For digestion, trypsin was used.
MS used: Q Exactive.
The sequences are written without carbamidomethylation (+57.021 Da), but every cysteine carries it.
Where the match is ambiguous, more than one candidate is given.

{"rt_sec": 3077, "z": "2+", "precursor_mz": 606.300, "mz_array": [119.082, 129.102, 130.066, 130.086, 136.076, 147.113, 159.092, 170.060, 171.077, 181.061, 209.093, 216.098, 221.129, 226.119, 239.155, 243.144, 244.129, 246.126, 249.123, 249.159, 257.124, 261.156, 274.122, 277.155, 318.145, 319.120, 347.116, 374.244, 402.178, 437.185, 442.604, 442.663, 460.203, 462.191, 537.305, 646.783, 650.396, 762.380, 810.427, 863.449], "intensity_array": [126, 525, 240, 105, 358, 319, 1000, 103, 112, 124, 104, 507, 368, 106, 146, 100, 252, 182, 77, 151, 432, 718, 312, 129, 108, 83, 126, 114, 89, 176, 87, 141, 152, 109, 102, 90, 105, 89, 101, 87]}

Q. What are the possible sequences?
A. {"TNWCIYINK": 0.99}

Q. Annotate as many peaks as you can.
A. 159.092 imm W; 261.156 y2; 129.102 y1-H2O; 216.098 b2; 136.076 imm Y; 147.113 y1; 274.122 int CI; 244.129 y2-NH3; 246.126 int CI-CO; 437.185 int CIY; 460.203 int WCI; 249.159 int IY-CO; 277.155 int IY; 347.116 int WC; 374.244 y3; 650.396 y5; 130.086 y1-NH3; 537.305 y4; 810.427 y6; 243.144 y2-H2O; 402.178 b3

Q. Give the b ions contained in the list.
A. b2 and b3.

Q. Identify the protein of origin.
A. ABC transporter substrate-binding protein (FUT82_02930, A0AAE6IRP3, Treponema phagedenis), residues 148 to 156 (other genes whose proteins hold it: 2).

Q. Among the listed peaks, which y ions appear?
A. y1, y2, y3, y4, y5 and y6.